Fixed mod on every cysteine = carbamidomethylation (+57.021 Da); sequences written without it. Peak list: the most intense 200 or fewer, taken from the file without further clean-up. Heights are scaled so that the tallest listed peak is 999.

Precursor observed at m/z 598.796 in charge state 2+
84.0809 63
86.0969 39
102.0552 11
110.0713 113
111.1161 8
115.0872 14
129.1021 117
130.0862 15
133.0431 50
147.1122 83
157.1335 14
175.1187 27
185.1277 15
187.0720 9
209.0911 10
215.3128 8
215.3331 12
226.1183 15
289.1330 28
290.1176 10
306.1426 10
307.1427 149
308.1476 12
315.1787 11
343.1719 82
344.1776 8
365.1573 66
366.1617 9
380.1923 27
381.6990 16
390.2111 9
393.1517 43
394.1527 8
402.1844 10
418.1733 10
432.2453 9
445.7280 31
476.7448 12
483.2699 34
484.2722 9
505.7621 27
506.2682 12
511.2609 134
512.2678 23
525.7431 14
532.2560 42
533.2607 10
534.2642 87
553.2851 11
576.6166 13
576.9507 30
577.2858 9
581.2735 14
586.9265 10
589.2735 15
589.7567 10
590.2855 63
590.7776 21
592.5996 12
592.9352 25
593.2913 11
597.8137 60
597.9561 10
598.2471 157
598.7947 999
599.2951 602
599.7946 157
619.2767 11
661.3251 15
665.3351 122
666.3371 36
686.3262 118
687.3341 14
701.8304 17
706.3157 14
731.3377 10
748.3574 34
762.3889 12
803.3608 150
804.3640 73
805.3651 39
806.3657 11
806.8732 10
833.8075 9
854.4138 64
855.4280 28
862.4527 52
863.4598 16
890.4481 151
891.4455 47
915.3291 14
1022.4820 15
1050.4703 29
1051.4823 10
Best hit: GERPAPGPQCK, 0.99
Explained intensity: 73%
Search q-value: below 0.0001
Organism: Nasonia vitripennis
Precursor neutral mass: 1195.577 Da
Stretches of unproven order: G1-E2, P4-A5
Matched peaks: 147.1122 y1, 307.1427 y2, 532.2560 y4, 589.2735 y5, 686.3262 y6, 854.4138 y8, 505.7621 y9^2, 187.0720 b2, 343.1719 b3, 511.2609 b5, 665.3351 b7, 762.3889 b8, 381.6990 b8^2, 890.4481 b9, 445.7280 b9^2, 1050.4703 b10, 525.7431 b10^2, 129.1021 y1-H2O, 130.0862 y1-NH3, 289.1330 y2-H2O, 290.1176 y2-NH3, 418.1733 y3-NH3, 315.1787 a3, 483.2699 a5, 862.4527 a9, 1022.4820 a10, 590.2855 parent-NH3^2, 598.7947 parent^2, 226.1183 internal-PQ, 380.1923 internal-PGPQ, 84.0809 Imm-K-NH3, 102.0552 Imm-E, 133.0431 Imm-C(cam), 308.1476 y2 isotope, 344.1776 b3 isotope, 484.2722 a5 isotope, 506.2682 y9^2 isotope, 512.2678 b5 isotope, 533.2607 y4 isotope, 599.2951 parent^2 isotope, 599.7946 parent^2 2nd isotope, 666.3371 b7 isotope, 687.3341 y6 isotope, 863.4598 a9 isotope, 891.4455 b9 isotope, 1051.4823 b10 isotope

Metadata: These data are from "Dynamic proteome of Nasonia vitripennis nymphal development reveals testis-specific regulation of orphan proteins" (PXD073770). Origin (species): Nasonia vitripennis. Peptides were produced with trypsin as the protease. The instrument was Q Exactive HF.